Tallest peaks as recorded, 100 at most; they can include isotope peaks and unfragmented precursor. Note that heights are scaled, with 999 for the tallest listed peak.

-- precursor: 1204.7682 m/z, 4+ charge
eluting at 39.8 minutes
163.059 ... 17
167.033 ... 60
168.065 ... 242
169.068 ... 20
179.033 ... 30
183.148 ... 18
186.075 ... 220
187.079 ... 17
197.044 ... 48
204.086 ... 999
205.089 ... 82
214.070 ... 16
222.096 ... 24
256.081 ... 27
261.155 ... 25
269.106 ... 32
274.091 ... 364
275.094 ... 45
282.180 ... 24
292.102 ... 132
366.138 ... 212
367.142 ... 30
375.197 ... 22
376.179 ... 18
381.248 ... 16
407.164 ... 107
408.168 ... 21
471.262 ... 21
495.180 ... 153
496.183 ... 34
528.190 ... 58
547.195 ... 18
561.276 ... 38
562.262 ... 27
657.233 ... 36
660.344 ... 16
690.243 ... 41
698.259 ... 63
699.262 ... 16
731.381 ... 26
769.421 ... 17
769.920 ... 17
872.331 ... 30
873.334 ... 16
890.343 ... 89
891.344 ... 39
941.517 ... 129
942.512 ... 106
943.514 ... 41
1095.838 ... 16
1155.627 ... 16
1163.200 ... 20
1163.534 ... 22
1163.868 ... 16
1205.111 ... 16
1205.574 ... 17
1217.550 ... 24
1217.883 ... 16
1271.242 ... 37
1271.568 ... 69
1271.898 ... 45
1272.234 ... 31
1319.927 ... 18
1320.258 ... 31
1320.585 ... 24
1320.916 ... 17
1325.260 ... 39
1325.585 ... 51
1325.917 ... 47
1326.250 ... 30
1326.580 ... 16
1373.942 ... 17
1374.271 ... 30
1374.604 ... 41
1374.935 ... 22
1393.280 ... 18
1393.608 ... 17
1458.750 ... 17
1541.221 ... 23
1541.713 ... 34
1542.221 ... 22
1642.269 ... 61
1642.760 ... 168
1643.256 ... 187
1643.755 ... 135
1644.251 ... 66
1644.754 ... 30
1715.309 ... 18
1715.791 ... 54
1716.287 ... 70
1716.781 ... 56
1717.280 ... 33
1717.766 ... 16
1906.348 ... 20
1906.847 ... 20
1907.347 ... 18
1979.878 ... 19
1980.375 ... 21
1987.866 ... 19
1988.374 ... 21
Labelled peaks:
- 261.155: y3
- 375.197: y4
- 561.276: y5
- 660.344: y6
- 731.381: y7
- 941.517: y9
- 471.262: y9++
- 269.106: b2
- 547.195: b4
- 890.343: b7
- 872.331: b7-H2O
- 168.065: HexNAc-2H2O
- 186.075: HexNAc-H2O
- 204.086: HexNAc
- 274.091: NeuAc-H2O
- 292.102: NeuAc
- 366.138: HexHexNAc
- 528.190: Hex2HexNAc
- 657.233: HexHexNAcNeuAc
- 1642.269: Y1++
- 282.180: int(PIA)
- 381.248: int(VPIA)
- 169.068: HexNAc-2H2O isotope
- 187.079: HexNAc-H2O isotope
- 205.089: HexNAc isotope
- 275.094: NeuAc-H2O isotope
- 367.142: HexHexNAc isotope
- 873.334: b7-H2O isotope
- 891.344: b7 isotope
- 942.512: y9 isotope
- 943.514: y9 2nd isotope
- 1642.760: Y1++ isotope
- 1643.256: Y1++ 2nd isotope
- 1643.755: Y1++ 3rd isotope
Proposed peptides:
1. MHYDQSQPPYYN[Glycan:HexNAc4Hex3Fuc1NeuAc1]VTAMNVPIAVWNGGK, probability 90%
Monoisotopic mass: 4815.0613 Da; Bonds covered: 9 of 26; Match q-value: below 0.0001; Observed mass: 4815.044 Da; Order not shown by the fragments: M1-H2, Y3-D4, Q5-Q7, P8-V18, P19-I20, G25-K27

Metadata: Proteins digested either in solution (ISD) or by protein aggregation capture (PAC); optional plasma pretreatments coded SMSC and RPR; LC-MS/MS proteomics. Proteins were proteolysed with trypsin. Fragmented by HCD.